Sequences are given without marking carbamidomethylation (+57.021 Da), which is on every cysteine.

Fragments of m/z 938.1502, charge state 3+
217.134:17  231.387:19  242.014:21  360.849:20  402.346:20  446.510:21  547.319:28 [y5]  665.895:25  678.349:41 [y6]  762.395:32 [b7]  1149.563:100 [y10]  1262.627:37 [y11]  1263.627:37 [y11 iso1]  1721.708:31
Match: LVSSDFISSPFSAIVIDDQIMTIGEK, probability 0.30; or LVSSDFISSPFSAVIIDDQIMTIGEK, probability 0.25
Another sequence also explains some of the peaks.
Precursor neutral mass: 2811.429 Da

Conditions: Enzymatic digestion was performed using trypsin.